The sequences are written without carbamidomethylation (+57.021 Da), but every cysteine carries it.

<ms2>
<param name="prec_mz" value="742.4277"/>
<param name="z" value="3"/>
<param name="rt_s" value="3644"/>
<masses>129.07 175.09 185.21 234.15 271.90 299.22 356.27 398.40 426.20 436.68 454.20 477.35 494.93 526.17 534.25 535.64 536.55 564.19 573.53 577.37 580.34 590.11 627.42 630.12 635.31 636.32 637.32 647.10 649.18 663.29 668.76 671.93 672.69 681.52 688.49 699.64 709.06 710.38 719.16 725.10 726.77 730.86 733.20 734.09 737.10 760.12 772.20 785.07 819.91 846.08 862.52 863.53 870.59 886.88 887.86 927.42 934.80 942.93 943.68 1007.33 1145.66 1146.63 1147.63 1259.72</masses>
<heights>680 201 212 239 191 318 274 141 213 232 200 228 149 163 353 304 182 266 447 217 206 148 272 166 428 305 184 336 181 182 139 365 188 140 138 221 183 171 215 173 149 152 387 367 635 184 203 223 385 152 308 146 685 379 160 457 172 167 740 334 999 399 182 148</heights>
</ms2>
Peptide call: IVKLNDGVKLPDANITPVYR (99%)
Molecular formula: C101H169N27O29
Theoretical neutral mass: 2224.2580 Da
Precursor mass error: +1.5 ppm
Matched intensity: 33%
Bond coverage: 10 of 19
Precursor neutral mass: 2224.261 Da
Stretches of unproven order: I1-V2, N5-D6, G7-L10, P11-D12, N14-I15, P17-Y19
Assignments: y1 = 175.09 | a2 = 185.21 | b4 = 454.20 | y4 = 534.25 | y10²⁺ = 573.53 | b11-H2O²⁺ = 580.34 | y11²⁺ or b18³⁺ = 630.12 | y5 = 635.31 | b12²⁺ = 647.10 | y18³⁺ = 671.93 | y14²⁺ = 772.20 | y7 = 862.52 | y7 M+1 = 863.53 | y16²⁺ = 886.88 | y17²⁺ = 942.93 | y18²⁺ = 1007.33 | y10 = 1145.66 | y10 M+1 = 1146.63

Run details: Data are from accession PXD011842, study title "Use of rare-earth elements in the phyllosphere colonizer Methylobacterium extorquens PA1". The analysed material came from Methylorubrum extorquens PA1. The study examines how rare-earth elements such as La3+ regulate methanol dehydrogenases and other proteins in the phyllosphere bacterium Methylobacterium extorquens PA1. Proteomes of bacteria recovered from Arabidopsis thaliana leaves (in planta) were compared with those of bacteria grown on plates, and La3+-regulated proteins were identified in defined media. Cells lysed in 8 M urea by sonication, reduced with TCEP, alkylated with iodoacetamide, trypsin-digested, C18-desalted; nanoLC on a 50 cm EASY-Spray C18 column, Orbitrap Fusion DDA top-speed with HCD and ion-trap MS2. Sample conditions: strain: PA1; material: bacterial cells; setting: in planta (Arabidopsis thaliana phyllosphere). Digestion of the proteins employed trypsin. Setup: Orbitrap Fusion, HCD. Fragment masses are of low resolution, good to about 0.5 m/z.